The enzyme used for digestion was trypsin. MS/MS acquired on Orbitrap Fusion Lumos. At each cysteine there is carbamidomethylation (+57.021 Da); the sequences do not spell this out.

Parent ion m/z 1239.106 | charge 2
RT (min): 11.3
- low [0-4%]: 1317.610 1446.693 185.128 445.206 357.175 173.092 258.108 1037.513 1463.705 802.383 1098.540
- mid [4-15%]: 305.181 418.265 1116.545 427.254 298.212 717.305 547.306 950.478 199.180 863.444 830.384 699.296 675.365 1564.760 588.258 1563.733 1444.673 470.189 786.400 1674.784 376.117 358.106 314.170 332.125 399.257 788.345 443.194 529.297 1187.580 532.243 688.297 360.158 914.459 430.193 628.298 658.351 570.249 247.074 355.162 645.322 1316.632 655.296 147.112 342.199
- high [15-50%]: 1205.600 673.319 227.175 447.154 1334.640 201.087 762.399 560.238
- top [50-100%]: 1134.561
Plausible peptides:
1. LLAEMDIQTQEAPSSTSQELGTK (almost certain, 99%)
Mods: none
Share of listed intensity explained: 79%
Precursor neutral mass: 2476.197 Da
Fragment ions: 1134.561: y11 | 1205.600: y12 | 673.319: b6 | 227.175: b2 | 447.154: int AEMD | 1334.640: y13 | 201.087: int AE | 762.399: y7 | 305.181: y3 | 418.265: y4 | 1116.545: y11-H2O | 427.254: b4 | 298.212: b3 | 547.306: y5 | 950.478: y9 | 199.180: a2 | 863.444: y8 | 675.365: y6 | 588.258: int PSSTSQ | 1563.733: y15 | 786.400: b7 | 1674.784: y16-NH3 | 376.117: int EMD | 358.106: int EMD-H2O | 314.170: int LAE | 332.125: int AEM | 399.257: a4 | 529.297: y5-H2O | 1187.580: y12-H2O | 360.158: int MDI | 914.459: b8 | 430.193: int TQEA | 247.074: int MD | 645.322: a6 | 1316.632: y13-H2O | 147.112: y1 | 1317.610: y13-NH3 | 185.128: int LA | 357.175: int DIQ | 173.092: int AE-CO | 258.108: int QE | 1037.513: y10